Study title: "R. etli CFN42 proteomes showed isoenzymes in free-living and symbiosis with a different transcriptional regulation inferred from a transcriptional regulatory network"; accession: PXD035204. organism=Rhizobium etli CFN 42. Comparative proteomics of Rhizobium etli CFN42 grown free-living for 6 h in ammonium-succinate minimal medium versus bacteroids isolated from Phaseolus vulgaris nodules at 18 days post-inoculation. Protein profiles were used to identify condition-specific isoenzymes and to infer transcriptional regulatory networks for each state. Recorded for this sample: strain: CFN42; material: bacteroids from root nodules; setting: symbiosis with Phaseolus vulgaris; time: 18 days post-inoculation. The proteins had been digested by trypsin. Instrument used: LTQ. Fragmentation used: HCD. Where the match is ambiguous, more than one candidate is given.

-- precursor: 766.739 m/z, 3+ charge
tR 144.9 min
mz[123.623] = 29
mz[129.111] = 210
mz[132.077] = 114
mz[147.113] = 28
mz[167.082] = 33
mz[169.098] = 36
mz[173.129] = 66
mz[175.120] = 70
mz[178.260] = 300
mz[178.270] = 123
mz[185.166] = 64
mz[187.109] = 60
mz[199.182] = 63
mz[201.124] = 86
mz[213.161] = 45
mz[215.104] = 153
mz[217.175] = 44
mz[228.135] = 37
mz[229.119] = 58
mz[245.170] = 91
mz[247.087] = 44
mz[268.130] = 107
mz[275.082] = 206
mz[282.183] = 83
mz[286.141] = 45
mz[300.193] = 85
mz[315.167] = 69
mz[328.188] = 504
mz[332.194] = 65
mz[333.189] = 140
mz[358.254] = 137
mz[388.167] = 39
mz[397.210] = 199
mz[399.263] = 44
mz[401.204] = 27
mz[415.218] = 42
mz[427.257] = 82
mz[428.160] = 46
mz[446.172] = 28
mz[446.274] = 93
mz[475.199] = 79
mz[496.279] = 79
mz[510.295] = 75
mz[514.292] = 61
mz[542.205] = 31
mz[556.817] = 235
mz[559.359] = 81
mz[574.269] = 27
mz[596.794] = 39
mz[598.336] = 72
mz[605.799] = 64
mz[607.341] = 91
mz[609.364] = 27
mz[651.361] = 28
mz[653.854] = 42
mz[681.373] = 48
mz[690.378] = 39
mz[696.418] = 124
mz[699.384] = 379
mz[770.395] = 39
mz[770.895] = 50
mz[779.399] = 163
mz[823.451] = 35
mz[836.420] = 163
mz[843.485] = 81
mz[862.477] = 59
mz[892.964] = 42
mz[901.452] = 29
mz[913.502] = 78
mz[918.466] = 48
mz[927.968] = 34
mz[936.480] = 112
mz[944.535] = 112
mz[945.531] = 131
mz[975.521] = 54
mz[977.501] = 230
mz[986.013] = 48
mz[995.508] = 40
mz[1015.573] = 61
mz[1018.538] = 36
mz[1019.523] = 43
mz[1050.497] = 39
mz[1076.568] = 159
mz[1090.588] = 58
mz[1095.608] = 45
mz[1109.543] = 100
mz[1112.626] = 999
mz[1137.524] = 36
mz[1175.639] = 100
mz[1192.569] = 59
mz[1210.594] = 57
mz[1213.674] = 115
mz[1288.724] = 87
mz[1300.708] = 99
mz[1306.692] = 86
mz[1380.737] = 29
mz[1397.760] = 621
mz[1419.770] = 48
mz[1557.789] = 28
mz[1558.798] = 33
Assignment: VDIVSINC(+57.02)PSTPATFHLISAR - very strong, 99%
Molecular formula: C101H164N28O31S
Theoretical neutral mass: 2297.1838 Da
Intensity explained: 68%
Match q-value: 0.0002
Protein match: Probable D-2-hydroxyacid dehydrogenase protein (RHE_CH00138, Q2KDX3)
Residues: 210-230
Organism: Rhizobium etli
Measured neutral mass: 2297.195 Da
Residues the ladder does not order: V1-D2, S19-A20
Interpreted peaks: 175.120 = y1, 333.189 = y3, 446.274 = y4, 559.359 = y5, 696.418 = y6, 843.485 = y7, 944.535 = y8, 1015.573 = y9, 1112.626 = y10, 556.817 = y10++, 1213.674 = y11, 607.341 = y11++, 1300.708 = y12, 1397.760 = y13, 699.384 = y13++, 1557.789 = y14, 779.399 = y14++, 836.420 = y15++, 892.964 = y16++, 936.480 = y17++, 986.013 = y18++, 215.104 = b2, 328.188 = b3, 427.257 = b4, 514.292 = b5, 901.452 = b8, 1095.608 = y10-NH3, 598.336 = y11-H2O++, 1380.737 = y13-NH3, 690.378 = y13-H2O++, 770.395 = y14-H2O++, 927.968 = y17-NH3++, 977.501 = y18-NH3++, 496.279 = b5-H2O, 609.364 = b6-H2O, 918.466 = b17-NH3++, 187.109 = a2, 300.193 = a3, 399.263 = a4, 169.098 = int PA, 173.129 = int SI-CO, 185.166 = int IV-CO, 201.124 = int SI, 213.161 = int IV, 228.135 = int IN, 229.119 = int DI, 247.087 = int NC(+57.02)-CO, 268.130 = int PST-H2O, 275.082 = int NC(+57.02), 286.141 = int PST, 315.167 = int SIN, 388.167 = int INC(+57.02), 415.218 = int DIVS, 446.172 = int C(+57.02)PST, 475.199 = int SINC(+57.02), 770.895 = y14-H2O++ isotope, 945.531 = y8 isotope, 1558.798 = y14 isotope